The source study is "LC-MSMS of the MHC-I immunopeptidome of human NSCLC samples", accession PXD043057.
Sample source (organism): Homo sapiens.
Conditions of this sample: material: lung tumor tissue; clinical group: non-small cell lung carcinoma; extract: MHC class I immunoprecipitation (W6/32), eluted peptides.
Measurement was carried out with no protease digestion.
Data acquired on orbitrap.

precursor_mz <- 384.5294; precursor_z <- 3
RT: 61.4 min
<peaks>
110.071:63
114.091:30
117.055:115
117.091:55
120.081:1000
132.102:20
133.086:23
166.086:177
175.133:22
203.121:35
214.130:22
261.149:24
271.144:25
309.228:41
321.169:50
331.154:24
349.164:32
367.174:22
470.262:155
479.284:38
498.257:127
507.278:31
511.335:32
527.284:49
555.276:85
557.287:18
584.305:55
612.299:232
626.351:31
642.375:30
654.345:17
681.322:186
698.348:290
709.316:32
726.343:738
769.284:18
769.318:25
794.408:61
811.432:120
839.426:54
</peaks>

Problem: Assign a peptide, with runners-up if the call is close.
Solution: GRFHGGNLFF (99%)

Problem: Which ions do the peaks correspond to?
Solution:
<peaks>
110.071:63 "imm(H)"
114.091:30 "?"
117.055:115 "?"
117.091:55 "?"
120.081:1000 "imm(F)"
132.102:20 "?"
133.086:23 "?"
166.086:177 "y1"
175.133:22 "?"
203.121:35 "?"
214.130:22 "b2"
261.149:24 "?"
271.144:25 "?"
309.228:41 "?"
321.169:50 "?"
331.154:24 "?"
349.164:32 "?"
367.174:22 "?"
470.262:155 "a4"
479.284:38 "?"
498.257:127 "b4"
507.278:31 "?"
511.335:32 "?"
527.284:49 "a5"
555.276:85 "b5"
557.287:18 "?"
584.305:55 "a6"
612.299:232 "b6"
626.351:31 "?"
642.375:30 "?"
654.345:17 "?"
681.322:186 "?"
698.348:290 "a7"
709.316:32 "b7-NH3"
726.343:738 "b7"
769.284:18 "?"
769.318:25 "?"
794.408:61 "?"
811.432:120 "a8"
839.426:54 "b8"
</peaks>

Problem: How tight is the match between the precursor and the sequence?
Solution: The theoretical m/z is 384.5297, which gives an error of -0.7 ppm.